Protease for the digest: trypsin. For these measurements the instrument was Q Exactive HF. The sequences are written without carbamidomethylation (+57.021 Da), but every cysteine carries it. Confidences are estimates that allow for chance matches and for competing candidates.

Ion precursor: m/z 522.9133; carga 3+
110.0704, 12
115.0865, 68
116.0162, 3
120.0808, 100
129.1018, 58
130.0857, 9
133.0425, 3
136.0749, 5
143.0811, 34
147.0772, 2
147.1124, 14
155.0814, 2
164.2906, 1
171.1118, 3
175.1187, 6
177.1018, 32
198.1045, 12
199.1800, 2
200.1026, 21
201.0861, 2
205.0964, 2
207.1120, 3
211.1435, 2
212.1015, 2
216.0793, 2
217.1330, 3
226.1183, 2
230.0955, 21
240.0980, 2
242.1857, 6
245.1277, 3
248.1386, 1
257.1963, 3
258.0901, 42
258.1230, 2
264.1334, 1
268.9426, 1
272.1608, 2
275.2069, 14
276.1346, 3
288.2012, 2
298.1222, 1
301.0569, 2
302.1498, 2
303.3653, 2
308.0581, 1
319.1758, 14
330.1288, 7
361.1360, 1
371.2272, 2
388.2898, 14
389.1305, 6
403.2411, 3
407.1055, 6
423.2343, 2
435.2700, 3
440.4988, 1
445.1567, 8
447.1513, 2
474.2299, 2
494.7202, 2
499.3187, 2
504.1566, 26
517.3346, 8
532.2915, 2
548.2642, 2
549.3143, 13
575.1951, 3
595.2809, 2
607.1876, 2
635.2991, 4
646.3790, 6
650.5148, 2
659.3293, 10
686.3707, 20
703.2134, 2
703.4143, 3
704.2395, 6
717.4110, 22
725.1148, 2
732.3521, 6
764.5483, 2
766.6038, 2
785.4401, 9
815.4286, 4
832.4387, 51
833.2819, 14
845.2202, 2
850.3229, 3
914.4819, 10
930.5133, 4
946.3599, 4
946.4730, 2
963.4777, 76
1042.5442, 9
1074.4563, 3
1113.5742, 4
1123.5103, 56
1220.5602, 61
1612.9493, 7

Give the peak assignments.
a2 = 115.0865, imm(F) = 120.0808, y1-H2O = 129.1018, y1-NH3 = 130.0857, imm(C(cam)) = 133.0425, b2 = 143.0811, y1 = 147.1124, internal GF-CO = 177.1018, b3 = 200.1026, internal AE = 201.0861, internal GF = 205.0964, internal FP-CO = 217.1330, internal PC-CO = 230.0955, internal LK = 242.1857, internal FP = 245.1277, y2-H2O = 257.1963, internal PC = 258.0901, y2 = 275.2069, internal AGF = 276.1346, internal GFP = 302.1498, internal AEE = 330.1288, internal ELK = 371.2272, y3 = 388.2898, internal PCM = 389.1305, internal CMD = 407.1055, internal DAEE = 445.1567, internal MDAE = 447.1513, y4-H2O = 499.3187, internal PCMD = 504.1566, y4 = 517.3346, internal PCMDA = 575.1951, y5 = 646.3790, internal PCMDAE = 704.2395, y6 = 717.4110, y7 = 832.4387, b8 = 850.3229, y8 = 963.4777, y9 = 1123.5103, y10 = 1220.5602

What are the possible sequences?
AAGFPCMDAEELKK, probability 0.99

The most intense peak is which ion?
Ion: imm(F). m/z: 120.0808. Corresponds to the immonium ion of phenylalanine.

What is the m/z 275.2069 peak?
The annotation at m/z 275.2069 is y2, which stands for the last 2 residues (KK), charge 1+.